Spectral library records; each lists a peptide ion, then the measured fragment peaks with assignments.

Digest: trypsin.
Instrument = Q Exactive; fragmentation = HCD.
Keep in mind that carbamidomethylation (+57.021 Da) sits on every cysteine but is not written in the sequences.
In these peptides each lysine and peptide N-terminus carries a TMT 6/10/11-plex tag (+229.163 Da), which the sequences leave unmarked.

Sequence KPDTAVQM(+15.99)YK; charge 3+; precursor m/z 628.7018
101.072 97 imm. Q
102.056 84
110.072 247
112.087 89
120.081 99
136.076 224 imm. Y
173.150 77
175.120 164
176.160 44
188.160 49
194.129 265
230.171 999 cleaved tag
247.197 35
248.181 230
257.172 32
280.221 126
294.219 103 b1^2
359.214 34
376.277 552 y1
387.250 46
400.258 525 b3^2
450.783 126 b4^2
454.757 85
468.754 178
472.304 167
473.331 46
475.341 36
486.300 297 b5^2
502.284 36
516.299 195
520.935 39
521.838 103
529.752 37
535.835 201 b6^2
539.341 134 y2
585.869 39
587.430 140 b1
596.823 37
599.866 165 b7^2
601.392 184
601.698 106
602.362 42
604.311 36
607.369 855 precursor-CH4SO^3
611.312 106
622.379 170 y3-CH4SO
623.698 33
630.342 151
640.824 36 y9-NH3^2
641.324 82
644.392 41
696.407 35
707.340 36
715.385 94
732.425 31
750.434 101 y4-CH4SO
790.451 40
832.989 115
833.493 193
877.487 42
948.519 33
971.590 37 b5
1070.663 49 b6
1233.666 37 y9-CH4SO
Chance of being right: 99%

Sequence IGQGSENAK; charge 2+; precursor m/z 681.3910
110.071 127
112.087 13
134.184 13
155.126 25
156.123 42
158.092 17
158.136 20
173.150 116
175.119 190
186.153 92
188.159 16
225.043 17
230.170 999 cleaved tag
230.178 13
230.182 19
242.310 13
248.180 231
255.107 12
277.117 14
288.204 30
310.173 13
315.259 183 a1
341.181 16
343.254 205 b1
376.276 149 y1
384.187 13
400.274 74 b2
438.234 50
447.310 82 y2
456.134 13
481.240 153
491.365 19
498.267 91
500.339 57 a3
514.260 16
528.334 86 b3
532.832 16
561.354 68 y3
568.351 23
652.956 14
671.905 14
672.395 54 b5
672.879 59 precursor-NH3^2
690.401 21 y4
773.430 16 a6
777.425 19 y5
801.430 50 b6
834.450 102 y6
915.470 27 b7
962.508 14 y7
964.174 13
987.503 14
1002.509 20 y8-NH3
1004.520 45
1006.742 15
1019.533 204 y8
1132.605 49
1132.821 14
1188.631 20
1189.640 85
1203.669 17
1205.644 66
1206.659 300
1207.660 354
Chance of being right: 99%

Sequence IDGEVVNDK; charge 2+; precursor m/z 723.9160
101.072 52
110.072 147
120.081 54
136.076 59
156.123 38
169.097 45
173.150 127
175.157 67
176.160 80
188.160 99
199.072 71
230.114 58
230.171 999 cleaved tag
248.181 135
273.213 117
313.115 53
313.244 38
315.260 67 a1
343.255 84 b1
345.198 254
376.276 698 y1
395.193 72
402.219 172
411.117 41
413.205 54
428.142 223
447.313 61
458.283 110 b2
473.330 47
475.345 560
487.309 233 a3
513.336 57
515.304 284 b3
518.351 56
590.372 125
605.347 54 y3
614.372 174
627.377 37
644.345 63 b4
671.466 172
674.418 39
714.907 74 precursor-H2O^2
715.406 162 precursor-NH3^2
719.412 64
728.425 60
729.442 62
743.417 48 b5
758.419 56
833.458 169
857.459 64
888.543 39
905.489 50
932.530 89 y6
972.485 315
989.544 41 y7
1071.552 89 b8
1102.636 122
1217.654 71
1272.672 39
1273.683 65
1288.696 149
1289.699 242
1290.701 285
1291.706 304
Chance of being right: 99%